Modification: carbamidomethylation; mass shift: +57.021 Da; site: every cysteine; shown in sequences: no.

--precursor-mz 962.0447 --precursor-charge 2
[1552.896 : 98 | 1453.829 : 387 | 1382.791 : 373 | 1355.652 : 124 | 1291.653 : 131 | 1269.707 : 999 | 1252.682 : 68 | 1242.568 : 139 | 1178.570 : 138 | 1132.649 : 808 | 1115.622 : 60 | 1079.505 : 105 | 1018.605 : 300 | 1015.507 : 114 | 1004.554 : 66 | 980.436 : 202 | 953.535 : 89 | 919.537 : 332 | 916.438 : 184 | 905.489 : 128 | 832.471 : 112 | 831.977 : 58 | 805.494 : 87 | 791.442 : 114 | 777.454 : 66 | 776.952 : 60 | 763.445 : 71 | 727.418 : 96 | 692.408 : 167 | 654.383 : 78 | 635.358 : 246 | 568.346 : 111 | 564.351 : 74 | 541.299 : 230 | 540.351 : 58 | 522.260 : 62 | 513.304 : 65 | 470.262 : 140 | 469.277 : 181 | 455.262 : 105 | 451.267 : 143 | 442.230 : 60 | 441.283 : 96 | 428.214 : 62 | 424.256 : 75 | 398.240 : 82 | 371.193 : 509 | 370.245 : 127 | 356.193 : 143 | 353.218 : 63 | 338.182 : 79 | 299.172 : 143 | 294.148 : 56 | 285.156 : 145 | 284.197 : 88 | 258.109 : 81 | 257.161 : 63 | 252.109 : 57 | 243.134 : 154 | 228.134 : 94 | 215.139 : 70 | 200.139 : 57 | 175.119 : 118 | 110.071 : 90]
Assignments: imm. H (110.071), y1 (175.119), internal QV-28 (200.139), a2 (215.139), internal QV (228.134), b2 (243.134), internal HN (252.109), internal EQ (258.109), internal VAL (284.197), y2 (338.182), internal NIQ (356.193), b3 (371.193), internal EQVA (428.214), y3 (451.267), internal VNIQ (455.262), b4 (470.262), a5 (513.304), b5 (541.299), y4 (564.351), y10^2 (635.358), b6 (654.383), y5 (692.408), y12^2 (727.418), a7 (763.445), y13^2 (776.952), y13^2 isotope (777.454), b7 (791.442), y6 (805.494), y14-17^2 (832.471), b8 (905.489), y7 (919.537), prec-17^2 (953.535), b9 (1004.554), y8 (1018.605), y9-17 (1115.622), y9 (1132.649), y10-17 (1252.682), y10 (1269.707), y11 (1382.791), y12 (1453.829), y13 (1552.896)
Proposed sequence: LEQVALHNVNIQILYR 99%
Mods: none | Precursor mass error: +0.6 ppm | Share of listed intensity explained: 74% | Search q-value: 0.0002 | Stretches of unproven order: L1-E2
Probable co-eluting peptide: LAGGVAVLYVGANSEVEM[+15.9949]K/2 at m/z 962.00, with y2 (294.148), b4 (299.172), b5 (398.240), b6 (469.277), y4 (522.260), b7 (568.346), y9 (980.436), y10 (1079.505), y11 (1242.568), y12 (1355.652)

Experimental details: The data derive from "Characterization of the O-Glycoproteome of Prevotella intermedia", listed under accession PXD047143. Source species: Prevotella intermedia ATCC 25611 = DSM 20706. Experimental condition: strain: ATCC 25611. Digested with trypsin. MS instrument: Orbitrap Fusion Lumos | fragmentation: HCD.